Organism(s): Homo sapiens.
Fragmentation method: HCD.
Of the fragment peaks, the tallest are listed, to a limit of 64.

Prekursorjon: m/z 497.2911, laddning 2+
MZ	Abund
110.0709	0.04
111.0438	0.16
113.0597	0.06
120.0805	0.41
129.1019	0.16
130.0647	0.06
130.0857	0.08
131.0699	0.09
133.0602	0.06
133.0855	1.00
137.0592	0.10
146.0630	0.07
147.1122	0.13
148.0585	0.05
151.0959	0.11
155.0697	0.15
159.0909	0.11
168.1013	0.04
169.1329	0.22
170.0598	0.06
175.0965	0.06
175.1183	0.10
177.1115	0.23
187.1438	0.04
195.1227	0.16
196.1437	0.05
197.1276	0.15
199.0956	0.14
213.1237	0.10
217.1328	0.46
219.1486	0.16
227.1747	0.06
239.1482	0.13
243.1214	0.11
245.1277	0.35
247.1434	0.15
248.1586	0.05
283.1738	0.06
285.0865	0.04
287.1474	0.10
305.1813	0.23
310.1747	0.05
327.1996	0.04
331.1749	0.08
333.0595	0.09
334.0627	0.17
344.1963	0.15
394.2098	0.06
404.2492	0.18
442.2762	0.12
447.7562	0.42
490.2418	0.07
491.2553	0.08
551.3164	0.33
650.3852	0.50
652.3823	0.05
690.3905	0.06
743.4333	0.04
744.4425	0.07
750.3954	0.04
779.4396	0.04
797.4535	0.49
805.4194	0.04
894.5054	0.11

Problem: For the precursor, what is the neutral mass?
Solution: Subtract 1.00728 from the m/z and multiply the result by 2: 992.568 Da.

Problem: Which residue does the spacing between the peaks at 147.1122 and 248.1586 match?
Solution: The distance between the peaks is 101.0464, which fits the residue mass of threonine (T), 101.0477.

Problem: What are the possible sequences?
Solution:
  VPFVFVGTK | 0.99

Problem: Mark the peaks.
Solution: 120.0805 = imm F, 129.1019 = y1-H2O, 130.0857 = y1-NH3, 147.1122 = y1, 169.1329 = a2, 197.1276 = b2, 248.1586 = y2, 305.1813 = y3, 344.1963 = b3, 394.2098 = FVF internal, 404.2492 = y4, 447.7562 = y8++, 551.3164 = y5, 650.3852 = y6, 779.4396 = y7-H2O, 797.4535 = y7, 894.5054 = y8

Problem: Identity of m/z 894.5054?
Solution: That peak, m/z 894.5054, is y8: the last 8 residues (PFVFVGTK), charge 1+.

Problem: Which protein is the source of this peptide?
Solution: RNA-binding protein FXR1 (FXR1, P51114), residues 333 to 341 (other genes whose proteins hold it: 1).

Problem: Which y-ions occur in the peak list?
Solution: y1, y2, y3, y4, y5, y6, y7 and y8.